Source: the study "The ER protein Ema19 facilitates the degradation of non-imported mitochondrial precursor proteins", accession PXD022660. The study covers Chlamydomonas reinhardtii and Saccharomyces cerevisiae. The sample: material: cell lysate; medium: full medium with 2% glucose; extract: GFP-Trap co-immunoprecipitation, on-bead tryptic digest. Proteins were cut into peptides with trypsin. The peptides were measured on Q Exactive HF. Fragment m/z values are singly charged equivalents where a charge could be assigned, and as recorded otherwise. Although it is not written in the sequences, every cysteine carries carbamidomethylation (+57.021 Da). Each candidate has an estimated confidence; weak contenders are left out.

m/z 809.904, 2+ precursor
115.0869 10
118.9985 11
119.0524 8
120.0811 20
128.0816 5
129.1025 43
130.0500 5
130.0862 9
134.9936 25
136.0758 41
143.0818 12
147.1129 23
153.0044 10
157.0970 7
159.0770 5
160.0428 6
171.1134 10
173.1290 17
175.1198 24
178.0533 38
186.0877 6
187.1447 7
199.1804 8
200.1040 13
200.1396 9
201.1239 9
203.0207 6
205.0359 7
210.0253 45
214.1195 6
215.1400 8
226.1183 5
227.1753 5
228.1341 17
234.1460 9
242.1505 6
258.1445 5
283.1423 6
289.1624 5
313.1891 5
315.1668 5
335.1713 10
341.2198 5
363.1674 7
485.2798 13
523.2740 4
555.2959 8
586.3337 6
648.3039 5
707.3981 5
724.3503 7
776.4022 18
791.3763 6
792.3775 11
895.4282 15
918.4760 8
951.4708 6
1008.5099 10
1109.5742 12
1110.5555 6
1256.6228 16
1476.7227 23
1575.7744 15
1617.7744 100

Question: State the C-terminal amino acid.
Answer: Residue: lysine (K).

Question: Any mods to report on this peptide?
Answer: Yes (carbamylation on the N-terminus).

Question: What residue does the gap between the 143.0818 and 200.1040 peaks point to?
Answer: Between the peaks lies a gap of 57.0222, matching glycine (G), for which the residue mass is 57.0215.

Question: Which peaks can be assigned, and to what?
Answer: 115.09 a1, 120.08 imm. F, 129.10 y1-H2O, 130.09 y1-NH3, 136.08 imm. Y, 143.08 b1, 147.11 y1, 200.10 b2, 234.15 y2, 335.17 a3, 363.17 b3, 523.27 y5, 555.30 y10²⁺, 895.43 y8, 1008.51 y9, 1109.57 y10, 1256.62 y11, 1476.72 y13

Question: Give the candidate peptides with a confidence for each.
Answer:
  (carb)-VGYFTLDKESTTSK	85%
  other	15%

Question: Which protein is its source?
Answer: Glutamine--tRNA ligase (GLN4, P13188, Saccharomyces cerevisiae), residues 781 to 794.

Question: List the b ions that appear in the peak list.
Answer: b1, b2 and b3.